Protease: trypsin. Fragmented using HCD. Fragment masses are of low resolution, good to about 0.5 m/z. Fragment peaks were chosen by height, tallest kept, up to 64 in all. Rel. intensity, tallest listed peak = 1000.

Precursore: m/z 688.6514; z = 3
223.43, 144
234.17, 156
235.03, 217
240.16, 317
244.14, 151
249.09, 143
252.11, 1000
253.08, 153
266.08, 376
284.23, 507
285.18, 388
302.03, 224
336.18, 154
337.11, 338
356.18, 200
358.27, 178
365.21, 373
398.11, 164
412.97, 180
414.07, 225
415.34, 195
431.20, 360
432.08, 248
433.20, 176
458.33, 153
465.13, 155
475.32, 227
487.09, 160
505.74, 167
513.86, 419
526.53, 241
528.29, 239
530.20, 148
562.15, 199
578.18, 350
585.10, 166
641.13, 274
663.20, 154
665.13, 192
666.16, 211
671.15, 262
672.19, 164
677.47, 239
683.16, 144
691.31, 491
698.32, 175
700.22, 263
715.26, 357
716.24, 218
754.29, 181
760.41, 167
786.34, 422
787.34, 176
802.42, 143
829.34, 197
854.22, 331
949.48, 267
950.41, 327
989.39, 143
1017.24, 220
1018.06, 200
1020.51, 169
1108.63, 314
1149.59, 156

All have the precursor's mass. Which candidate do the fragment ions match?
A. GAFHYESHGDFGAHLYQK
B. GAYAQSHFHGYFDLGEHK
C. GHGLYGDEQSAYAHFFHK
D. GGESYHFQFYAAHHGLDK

Best fit: C

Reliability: 0.98
Fragment matches: 252.11 (b3), 266.08 (y2-H2O), 284.23 (y2), 358.27 (y5 2+), 365.21 (b4), 415.34 (b8 2+), 431.20 (y3), 475.32 (y7 2+), 513.86 (b10-H2O 2+), 528.29 (b5), 578.18 (y4), 698.32 (y5-NH3), 700.22 (b7), 715.26 (y5), 716.24 (y5 M+1), 786.34 (y6), 787.34 (y6 M+1), 829.34 (b8), 949.48 (y7), 950.41 (b17-H2O 2+), 1020.51 (y8)